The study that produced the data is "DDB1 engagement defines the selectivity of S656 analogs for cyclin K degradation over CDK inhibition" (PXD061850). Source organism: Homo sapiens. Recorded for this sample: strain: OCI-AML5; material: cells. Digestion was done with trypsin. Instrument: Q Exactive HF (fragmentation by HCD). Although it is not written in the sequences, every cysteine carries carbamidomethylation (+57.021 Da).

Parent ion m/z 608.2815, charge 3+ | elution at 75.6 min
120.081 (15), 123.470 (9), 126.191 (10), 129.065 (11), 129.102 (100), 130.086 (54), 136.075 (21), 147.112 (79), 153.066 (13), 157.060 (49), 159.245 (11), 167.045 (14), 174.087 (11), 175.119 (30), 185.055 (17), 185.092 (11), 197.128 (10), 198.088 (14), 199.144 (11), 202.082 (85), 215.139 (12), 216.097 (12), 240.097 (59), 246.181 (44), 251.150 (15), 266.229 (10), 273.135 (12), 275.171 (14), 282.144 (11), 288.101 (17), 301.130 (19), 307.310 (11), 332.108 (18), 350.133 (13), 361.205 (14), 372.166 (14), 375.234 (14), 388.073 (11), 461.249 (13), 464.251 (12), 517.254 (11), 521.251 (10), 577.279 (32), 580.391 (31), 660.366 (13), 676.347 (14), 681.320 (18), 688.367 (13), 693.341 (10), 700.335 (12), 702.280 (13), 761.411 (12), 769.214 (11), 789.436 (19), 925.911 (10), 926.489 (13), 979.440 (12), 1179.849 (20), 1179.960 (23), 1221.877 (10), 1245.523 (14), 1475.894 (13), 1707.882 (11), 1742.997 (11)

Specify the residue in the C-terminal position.
Lysine (K).

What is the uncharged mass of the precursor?
1821.823 Da, calculated as (m/z − 1.00728) × 3.

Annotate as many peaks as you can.
y1-H2O (129.102) | y1-NH3 (130.086) | immonium Y (136.075) | y1 (147.112) | a2 (174.087) | b2-NH3 (185.055) | internal-GSA-H2O (198.088) | b2 (202.082) | internal-GSA (216.097) | y2 (246.181) | internal-SED (332.108) | y3 (361.205) | internal-AYH (372.166) | y5 (577.279) | y6 (676.347) | y7 (789.436) | y8 (926.489)

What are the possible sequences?
SNMDGSAAYHLVSEDVK [near certain, 99%]

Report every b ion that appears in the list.
b2.

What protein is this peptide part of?
Sortilin-related receptor (SORL1, Q92673), residues 905 to 921.

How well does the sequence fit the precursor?
The theoretical value, m/z 608.2807, yields a relative error of +1.3 ppm.

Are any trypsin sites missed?
It has none.